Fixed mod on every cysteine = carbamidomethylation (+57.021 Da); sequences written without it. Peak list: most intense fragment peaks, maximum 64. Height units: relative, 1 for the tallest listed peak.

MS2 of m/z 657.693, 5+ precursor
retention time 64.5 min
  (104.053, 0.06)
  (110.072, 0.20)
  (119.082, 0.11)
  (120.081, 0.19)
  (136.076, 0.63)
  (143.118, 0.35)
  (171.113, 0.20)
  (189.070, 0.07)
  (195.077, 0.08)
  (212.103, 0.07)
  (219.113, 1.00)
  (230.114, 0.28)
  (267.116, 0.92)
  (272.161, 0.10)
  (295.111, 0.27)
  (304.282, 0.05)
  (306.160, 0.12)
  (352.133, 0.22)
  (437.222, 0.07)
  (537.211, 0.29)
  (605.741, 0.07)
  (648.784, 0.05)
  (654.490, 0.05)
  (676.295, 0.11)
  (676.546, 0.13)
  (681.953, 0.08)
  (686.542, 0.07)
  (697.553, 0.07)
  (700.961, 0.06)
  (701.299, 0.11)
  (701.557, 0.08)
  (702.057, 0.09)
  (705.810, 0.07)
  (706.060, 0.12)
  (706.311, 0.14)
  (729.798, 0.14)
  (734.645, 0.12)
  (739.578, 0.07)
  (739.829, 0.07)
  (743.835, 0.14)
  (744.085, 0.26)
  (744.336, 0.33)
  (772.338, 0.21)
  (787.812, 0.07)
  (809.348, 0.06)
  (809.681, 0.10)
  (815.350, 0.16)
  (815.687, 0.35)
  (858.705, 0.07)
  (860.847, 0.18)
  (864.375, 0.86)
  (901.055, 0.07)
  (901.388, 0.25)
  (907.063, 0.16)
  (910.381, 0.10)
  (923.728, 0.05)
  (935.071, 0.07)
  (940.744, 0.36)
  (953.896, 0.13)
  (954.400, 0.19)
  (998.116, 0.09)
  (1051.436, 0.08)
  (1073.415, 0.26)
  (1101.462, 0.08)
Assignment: YMGLTQFELTGHSVFDFTHPCDHEEMR
Match confidence: firm, 99%
Modifications: only the fixed ones | Molecular formula: C144H206N38O45S3 | Calculated mass: 3283.4161 Da | Matched intensity: 65% | Precursor neutral mass: 3283.429 Da | Order taken from the database: Y1-M2, F15-D16, F17-T18, P20-D22, H23-E25, M26-R27
Identified fragments: 104.053 Imm-M, 110.072 Imm-H, 120.081 Imm-F, 136.076 Imm-Y, 143.118 int(GL-CO), 171.113 int(GL), 189.070 int(MG), 212.103 int(TQ-H2O), 230.114 int(TQ), 267.116 a2, 272.161 int(GLT), 295.111 b2, 306.160 y2, 352.133 b3, 537.211 y8++, 605.741 y9++, 681.953 y16+++, 700.961 y17+++, 701.299 y5, 729.798 y11++, 734.645 y18+++, 772.338 y19+++, 815.350 y20+++, 815.687 y20+++ M+1, 860.847 y13++, 864.375 y21+++, 907.063 y22+++, 910.381 y14++, 940.744 y23+++, 953.896 y15++, 954.400 y15++ M+1, 1073.415 y8, 1101.462 y18++

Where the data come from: The sample was obtained from Homo sapiens. Digest: trypsin. Note that fragmentation was by HCD.